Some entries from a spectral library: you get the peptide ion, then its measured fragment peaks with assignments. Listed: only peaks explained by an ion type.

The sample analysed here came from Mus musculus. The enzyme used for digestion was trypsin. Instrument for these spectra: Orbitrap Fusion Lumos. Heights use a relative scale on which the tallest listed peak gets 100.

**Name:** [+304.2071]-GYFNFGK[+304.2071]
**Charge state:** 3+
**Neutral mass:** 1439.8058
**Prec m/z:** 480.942
# Ion m/z;Relative intensity;annotation
120.081;100;Imm-F
525.299;71;b2
508.341;52;y2
362.235;41;b1
451.319;33;y1
497.304;30;a2
786.409;22;b4
672.367;21;b3
305.214;12;intact tag
644.372;12;a3
136.075;9;Imm-Y
655.409;7;y3
758.415;6;a4
334.241;4;a1
752.425;4;y4-17
262.118;4;internal-FN
234.123;3;internal-FN-28
P(correct): 99%

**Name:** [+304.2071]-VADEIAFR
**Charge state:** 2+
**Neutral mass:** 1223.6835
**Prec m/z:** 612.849
# Ion m/z;Relative intensity;annotation
635.351;100;y5
175.119;65;y1
719.389;56;b4
1224.690;48;p
506.308;42;y4
305.214;37;intact tag
590.346;34;b3
120.081;31;Imm-F
404.282;23;b1
305.161;21;y2-17
832.473;16;b5
158.092;15;y1-17
821.414;15;y7
316.114;14;internal-ADE
376.198;13;y3-17
475.319;13;b2
393.224;11;y3
376.288;11;a1
903.509;11;b6
322.187;11;y2
429.198;9;internal-ADEI
691.394;9;a4
750.377;8;y6
733.350;7;y6-17
617.340;7;y5-18
112.087;5;Imm-R-17
314.171;4;internal-EIA
P(correct): 99%

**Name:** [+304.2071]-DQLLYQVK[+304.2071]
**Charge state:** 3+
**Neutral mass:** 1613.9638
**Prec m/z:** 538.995
# Ion m/z;Relative intensity;annotation
451.319;100;y1
661.383;82;b3
548.299;67;b2
136.075;58;Imm-Y
774.467;45;b4
550.388;38;y2
633.388;20;a3
420.241;20;b1
305.214;18;intact tag
661.420;9;y3-17
678.445;9;y3
392.246;8;a1
746.472;7;a4
660.436;7;y3-18
292.129;7;internal-YQ
841.508;6;y4
520.304;6;a2
937.530;5;b5
P(correct): 99%

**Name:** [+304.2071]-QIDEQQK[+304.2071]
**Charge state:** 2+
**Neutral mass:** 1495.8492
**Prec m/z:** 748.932
# Ion m/z;Relative intensity;annotation
433.272;100;b1
661.383;73;b3
305.214;66;intact tag
451.319;61;y1
579.377;41;y2
790.425;39;b4
546.356;34;b2
918.484;29;b5
405.277;29;a1
836.478;25;y4
951.507;15;y5
707.436;13;y3
1046.537;12;b6
P(correct): 99%

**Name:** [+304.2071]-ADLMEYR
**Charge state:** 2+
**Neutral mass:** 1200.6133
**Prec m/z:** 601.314
# Ion m/z;Relative intensity;annotation
338.182;100;y2
175.118;94;y1
711.348;89;y5
305.214;55;intact tag
604.362;44;b3
136.075;41;Imm-Y
491.278;40;b2
376.251;34;b1
158.092;34;y1-17
321.155;31;y2-17
735.402;16;b4
348.256;10;a1
864.445;10;b5
360.158;8;internal-DLM
694.320;8;y5-17
826.369;7;y6
P(correct): 98%